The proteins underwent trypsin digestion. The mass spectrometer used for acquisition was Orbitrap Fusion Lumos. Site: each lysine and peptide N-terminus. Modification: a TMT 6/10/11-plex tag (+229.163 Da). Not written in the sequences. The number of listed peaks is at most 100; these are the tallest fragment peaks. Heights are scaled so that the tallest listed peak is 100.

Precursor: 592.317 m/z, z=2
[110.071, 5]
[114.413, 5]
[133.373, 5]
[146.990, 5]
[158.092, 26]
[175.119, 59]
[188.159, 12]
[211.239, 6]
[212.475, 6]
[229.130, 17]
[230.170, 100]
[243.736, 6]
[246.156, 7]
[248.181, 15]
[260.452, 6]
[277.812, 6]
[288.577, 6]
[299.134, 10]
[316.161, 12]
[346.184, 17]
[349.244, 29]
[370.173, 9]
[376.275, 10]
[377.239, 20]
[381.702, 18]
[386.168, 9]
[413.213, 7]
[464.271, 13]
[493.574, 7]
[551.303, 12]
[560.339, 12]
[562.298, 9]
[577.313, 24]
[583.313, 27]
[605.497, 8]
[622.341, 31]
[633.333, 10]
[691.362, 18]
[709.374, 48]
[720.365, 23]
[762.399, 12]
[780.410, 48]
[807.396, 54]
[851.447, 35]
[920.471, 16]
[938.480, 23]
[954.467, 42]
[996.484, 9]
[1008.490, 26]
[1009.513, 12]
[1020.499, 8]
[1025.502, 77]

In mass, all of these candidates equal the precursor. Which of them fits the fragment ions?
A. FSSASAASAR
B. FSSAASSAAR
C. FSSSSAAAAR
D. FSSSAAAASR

Final answer: A, FSSASAASAR.

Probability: 99%
Assigned peaks: whole tag (230.170), y1 (175.119), y9 (807.396), b6 (780.410), b5 (709.374), b7 (851.447), b4 (622.341), a1 (349.244), p-18^2+ (583.313), y1-17 (158.092), b8 (938.480), y8 (720.365), b1 (377.239), b5-18 (691.362), y2-17 (229.130), b8-18 (920.471), b2 (464.271), b9 (1009.513), b3 (551.303), b6-18 (762.399), y3-17 (316.161), y7 (633.333), y6 (562.298), y2 (246.156)